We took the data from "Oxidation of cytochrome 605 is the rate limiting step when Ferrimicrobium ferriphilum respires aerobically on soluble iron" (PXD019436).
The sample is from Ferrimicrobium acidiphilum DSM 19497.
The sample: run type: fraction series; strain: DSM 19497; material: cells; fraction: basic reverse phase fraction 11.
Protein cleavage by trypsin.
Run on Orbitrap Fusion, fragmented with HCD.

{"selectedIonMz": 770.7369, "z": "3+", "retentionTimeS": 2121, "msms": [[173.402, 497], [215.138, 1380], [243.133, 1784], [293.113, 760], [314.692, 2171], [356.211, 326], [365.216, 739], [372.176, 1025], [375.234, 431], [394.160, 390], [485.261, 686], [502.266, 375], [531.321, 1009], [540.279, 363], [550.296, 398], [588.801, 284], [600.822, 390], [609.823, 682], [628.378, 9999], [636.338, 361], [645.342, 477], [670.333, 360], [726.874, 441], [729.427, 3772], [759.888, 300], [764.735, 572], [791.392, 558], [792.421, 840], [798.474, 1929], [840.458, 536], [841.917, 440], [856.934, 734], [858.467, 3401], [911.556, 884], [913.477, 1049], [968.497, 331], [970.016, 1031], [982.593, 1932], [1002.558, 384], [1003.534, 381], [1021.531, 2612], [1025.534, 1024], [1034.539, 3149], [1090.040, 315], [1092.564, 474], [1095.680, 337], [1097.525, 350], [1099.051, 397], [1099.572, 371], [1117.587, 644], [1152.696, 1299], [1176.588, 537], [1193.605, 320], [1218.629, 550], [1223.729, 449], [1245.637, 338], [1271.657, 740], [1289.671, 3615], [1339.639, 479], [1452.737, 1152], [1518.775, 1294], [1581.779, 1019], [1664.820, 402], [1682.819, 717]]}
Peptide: LEEILGHPLDTAYETPGVLSR [near certain, 99%]
PTMs: none; Molecular formula: C103H164N26O34; Explained intensity: 86%; Bond coverage: 15 of 20; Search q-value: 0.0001; Protein: DNA-directed RNA polymerase subunit beta (rpoB, A0A0D8FWV3); Measured neutral mass: 2309.189 Da; Order taken from the database: G6-H7, P8-L9, G17-V18, L19-R21
Ion assignments:
215.138,a2
243.133,b2
293.113,int(YE)
314.692,y6^2
356.211,y7-H2O^2
365.216,y7^2
372.176,b3
375.234,y3
394.160,int(YET)
485.261,b4
502.266,y9-H2O^2
531.321,y5
550.296,b10-H2O^2
588.801,y11-NH3^2
600.822,b11-H2O^2
609.823,b11^2
628.378,y6
636.338,b12-H2O^2
645.342,b12^2
726.874,b13^2
729.427,y7
759.888,y14^2
764.735,prec-H2O^3
791.392,b14^2
792.421,b7
840.458,y8-H2O
841.917,b15^2
856.934,y16^2
858.467,y8
913.477,y17^2
968.497,b18^2
970.016,y18^2
1002.558,b9
1021.531,y9
1025.534,y19-H2O^2
1034.539,y19^2
1090.040,y20-H2O^2
1092.564,y10
1099.051,y20^2
1099.572,b10-H2O
1117.587,b10
1176.588,y11-NH3
1193.605,y11
1218.629,b11
1271.657,b12-H2O
1289.671,b12
1452.737,b13
1518.775,y14
1581.779,b14
1664.820,b15-H2O
1682.819,b15